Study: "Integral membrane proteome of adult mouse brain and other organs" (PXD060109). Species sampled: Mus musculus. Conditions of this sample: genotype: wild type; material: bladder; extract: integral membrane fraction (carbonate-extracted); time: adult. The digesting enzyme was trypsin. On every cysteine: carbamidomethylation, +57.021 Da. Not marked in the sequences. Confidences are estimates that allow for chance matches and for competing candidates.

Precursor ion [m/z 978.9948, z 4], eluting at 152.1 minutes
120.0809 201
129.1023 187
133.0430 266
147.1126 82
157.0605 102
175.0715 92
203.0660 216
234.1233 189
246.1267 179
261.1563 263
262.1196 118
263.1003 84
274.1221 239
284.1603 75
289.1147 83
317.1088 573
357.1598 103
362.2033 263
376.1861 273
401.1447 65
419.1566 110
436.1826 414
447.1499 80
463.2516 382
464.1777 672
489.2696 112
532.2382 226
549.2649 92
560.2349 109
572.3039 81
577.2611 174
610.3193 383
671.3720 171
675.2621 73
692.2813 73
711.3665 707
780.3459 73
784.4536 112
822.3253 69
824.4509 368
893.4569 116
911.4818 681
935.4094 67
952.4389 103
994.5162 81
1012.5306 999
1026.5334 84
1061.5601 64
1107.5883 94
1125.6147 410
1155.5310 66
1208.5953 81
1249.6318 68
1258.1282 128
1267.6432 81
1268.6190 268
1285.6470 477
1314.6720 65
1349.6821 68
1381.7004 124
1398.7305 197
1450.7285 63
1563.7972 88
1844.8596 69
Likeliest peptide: SDNFIDFLLEDGEHVIKVEGSAVICLTSLTFTTNK (confident)
PTMs: only the fixed ones
Elemental formula: C174H274N42O58S
Share of listed intensity explained: 86%
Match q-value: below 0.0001
Matched peaks:
y1	147.1126
y2	261.1563
y3	362.2033
y4	463.2516
y5	610.3193
y6	711.3665
y7	824.4509
y8	911.4818
y9	1012.5306
y10	1125.6147
y11	1285.6470
y12	1398.7305
b2	203.0660
b3	317.1088
b4	464.1777
b5	577.2611
b6	692.2813
b8	952.4389
b16	1844.8596
b22 2+	1208.5953
b23 2+	1258.1282
b24 2+	1314.6720
y1-H2O	129.1023
y9-H2O	994.5162
y11-H2O	1267.6432
y11-NH3	1268.6190
y12-NH3	1381.7004
y19-NH3 2+	1026.5334
b4-NH3	447.1499
b5-NH3	560.2349
b6-NH3	675.2621
b7-NH3	822.3253
b8-NH3	935.4094
a2	175.0715
a3	289.1147
a4	436.1826
a5	549.2649
internal-NF-CO	234.1233
internal-IC-CO	246.1267
internal-NF	262.1196
internal-DF	263.1003
internal-IC	274.1221
internal-FID	376.1861
internal-IDFL	489.2696
Imm-F	120.0809
Imm-C(cam)	133.0430